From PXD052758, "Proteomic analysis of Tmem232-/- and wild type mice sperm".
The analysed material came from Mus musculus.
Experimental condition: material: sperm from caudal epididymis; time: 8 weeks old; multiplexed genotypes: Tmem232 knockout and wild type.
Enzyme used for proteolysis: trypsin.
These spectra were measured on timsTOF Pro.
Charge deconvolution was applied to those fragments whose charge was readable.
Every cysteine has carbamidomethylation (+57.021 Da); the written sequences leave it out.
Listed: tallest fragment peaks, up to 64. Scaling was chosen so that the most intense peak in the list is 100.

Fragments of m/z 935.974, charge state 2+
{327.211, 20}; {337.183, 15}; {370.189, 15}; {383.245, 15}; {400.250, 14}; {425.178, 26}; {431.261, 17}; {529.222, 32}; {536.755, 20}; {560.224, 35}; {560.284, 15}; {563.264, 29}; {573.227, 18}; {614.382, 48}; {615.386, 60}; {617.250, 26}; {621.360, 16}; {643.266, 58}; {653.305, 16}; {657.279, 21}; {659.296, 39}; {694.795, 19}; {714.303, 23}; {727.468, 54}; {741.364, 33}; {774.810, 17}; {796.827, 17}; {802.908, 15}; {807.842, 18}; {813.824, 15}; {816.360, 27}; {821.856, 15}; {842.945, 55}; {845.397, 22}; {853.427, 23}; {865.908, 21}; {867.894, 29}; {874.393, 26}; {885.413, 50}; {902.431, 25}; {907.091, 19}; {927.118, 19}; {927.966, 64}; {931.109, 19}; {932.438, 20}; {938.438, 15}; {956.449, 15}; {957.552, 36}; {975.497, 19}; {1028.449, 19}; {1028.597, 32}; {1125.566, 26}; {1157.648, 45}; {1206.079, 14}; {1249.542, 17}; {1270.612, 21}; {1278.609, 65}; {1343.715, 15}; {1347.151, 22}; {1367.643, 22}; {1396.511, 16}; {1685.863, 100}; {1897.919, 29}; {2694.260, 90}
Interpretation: ADPSASNAEATELPSLAVK (prob. 0.90)
Calculated monoisotopic mass: 1869.9320 Da
Matched intensity: 21%
Bonds covered: 8 of 18
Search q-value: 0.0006
Protein match: Sperm flagellar protein 2 (Spef2, Q8C9J3)
Location: 486-504
Species: Mus musculus
Observed mass: 1869.933 Da
Assigned peaks: b6 = 529.222, y6 = 614.382, b7 = 643.266, b8 = 714.303, y7 = 727.468, y17++ = 842.945, y9 = 957.552, y10 = 1028.597, y11 = 1157.648